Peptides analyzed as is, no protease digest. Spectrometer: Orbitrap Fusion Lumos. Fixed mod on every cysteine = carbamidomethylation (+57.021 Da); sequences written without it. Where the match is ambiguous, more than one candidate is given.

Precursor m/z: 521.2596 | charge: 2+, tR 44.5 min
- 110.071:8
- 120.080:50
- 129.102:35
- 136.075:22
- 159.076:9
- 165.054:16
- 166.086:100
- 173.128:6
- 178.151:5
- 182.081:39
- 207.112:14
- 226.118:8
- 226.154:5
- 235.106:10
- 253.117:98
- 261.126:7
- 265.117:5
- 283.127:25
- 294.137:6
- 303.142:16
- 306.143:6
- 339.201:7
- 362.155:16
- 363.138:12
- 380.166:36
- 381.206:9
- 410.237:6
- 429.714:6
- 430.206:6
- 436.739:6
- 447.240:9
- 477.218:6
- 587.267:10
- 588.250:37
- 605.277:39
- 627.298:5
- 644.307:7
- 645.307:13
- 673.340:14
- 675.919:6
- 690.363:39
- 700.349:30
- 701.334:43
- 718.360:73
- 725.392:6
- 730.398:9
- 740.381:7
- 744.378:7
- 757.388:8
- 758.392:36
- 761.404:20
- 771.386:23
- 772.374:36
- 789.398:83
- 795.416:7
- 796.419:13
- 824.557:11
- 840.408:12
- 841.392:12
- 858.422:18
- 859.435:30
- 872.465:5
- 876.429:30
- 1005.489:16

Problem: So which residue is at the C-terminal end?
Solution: F (phenylalanine).

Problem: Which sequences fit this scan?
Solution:
1) QNHPQLASF (almost certain)

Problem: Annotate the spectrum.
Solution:
166.086 → y(1)
253.117 → y(2)
789.398 → b(7)
718.360 → b(6)
120.080 → immonium F
701.334 → b(6)-17
605.277 → b(5)
690.363 → a(6)
588.250 → b(5)-17
380.166 → b(3)
772.374 → b(7)-17
876.429 → b(8)
700.349 → b(6)-18
771.386 → b(7)-18
761.404 → a(7)
858.422 → b(8)-18
303.142 → b(5)^2
362.155 → b(3)-18
363.138 → b(3)-17
235.106 → y(2)-18
587.267 → b(5)-18
159.076 → internal AS
110.071 → immonium H
226.118 → internal PQ
339.201 → internal PQL
477.218 → b(4)
306.143 → y(3)-18
294.137 → b(5)-18^2
410.237 → internal PQLA
430.206 → b(8)-17^2
429.714 → b(8)-18^2